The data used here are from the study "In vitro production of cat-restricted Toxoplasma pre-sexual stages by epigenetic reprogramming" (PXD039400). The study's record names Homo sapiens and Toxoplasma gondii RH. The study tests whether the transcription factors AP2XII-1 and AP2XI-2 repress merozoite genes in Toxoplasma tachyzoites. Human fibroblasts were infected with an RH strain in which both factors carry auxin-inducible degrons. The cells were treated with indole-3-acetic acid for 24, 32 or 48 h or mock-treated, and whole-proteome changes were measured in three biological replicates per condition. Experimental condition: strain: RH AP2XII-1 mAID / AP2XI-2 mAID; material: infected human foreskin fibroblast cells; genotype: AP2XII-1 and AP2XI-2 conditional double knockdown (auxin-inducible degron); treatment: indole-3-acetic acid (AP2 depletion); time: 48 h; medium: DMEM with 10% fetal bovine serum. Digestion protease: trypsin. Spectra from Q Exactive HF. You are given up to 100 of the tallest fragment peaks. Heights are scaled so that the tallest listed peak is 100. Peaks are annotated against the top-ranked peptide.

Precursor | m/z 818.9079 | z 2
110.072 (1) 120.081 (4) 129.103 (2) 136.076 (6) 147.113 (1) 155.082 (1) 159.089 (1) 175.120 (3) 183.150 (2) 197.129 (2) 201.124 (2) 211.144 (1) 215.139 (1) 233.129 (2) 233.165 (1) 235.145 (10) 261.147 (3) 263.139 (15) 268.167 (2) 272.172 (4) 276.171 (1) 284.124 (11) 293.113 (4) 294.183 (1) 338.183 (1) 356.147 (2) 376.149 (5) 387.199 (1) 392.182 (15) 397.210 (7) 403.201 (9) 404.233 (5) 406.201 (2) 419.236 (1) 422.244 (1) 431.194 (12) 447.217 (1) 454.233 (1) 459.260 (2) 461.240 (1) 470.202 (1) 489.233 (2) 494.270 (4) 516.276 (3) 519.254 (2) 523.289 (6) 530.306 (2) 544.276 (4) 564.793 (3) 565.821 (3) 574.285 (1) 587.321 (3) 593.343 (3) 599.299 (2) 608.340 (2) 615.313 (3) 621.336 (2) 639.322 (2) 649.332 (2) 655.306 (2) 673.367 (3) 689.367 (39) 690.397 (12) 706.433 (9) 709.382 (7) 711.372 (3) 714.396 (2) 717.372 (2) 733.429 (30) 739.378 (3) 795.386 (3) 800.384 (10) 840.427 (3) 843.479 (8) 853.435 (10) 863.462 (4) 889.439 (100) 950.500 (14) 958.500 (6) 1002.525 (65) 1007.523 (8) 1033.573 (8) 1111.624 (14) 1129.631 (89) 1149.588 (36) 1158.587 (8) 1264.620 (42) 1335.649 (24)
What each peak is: 175.120 [y1 +R], 276.171 [y2 +T], 404.233 [y3 +Q], 519.254 [y4 +D], 689.367 [y6 +GL], 889.439 [y8 +AE], 1002.525 [y9 +I], 1149.588 [y10 +F], 1264.620 [y11 +D], 1335.649 [y12 +A], 387.199 [y3-NH3], 615.313 [y5-NH3], 800.384 [y7-H2O], 470.202 [b5-H2O], 284.124 [int PAD], 431.194 [int FPAD], 461.240 [int FIAE], 544.276 [int PADFI], 120.081 [Imm-F]
Interpretation: GFPADFIAEGLDQTR - secure
Modifications: none
Chemical formula: C73H109N19O24
Intensity explained: 48%
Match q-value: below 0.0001
Precursor neutral mass: 1635.801 Da
Order taken from the database: G1-P3, A8-E9, G10-L11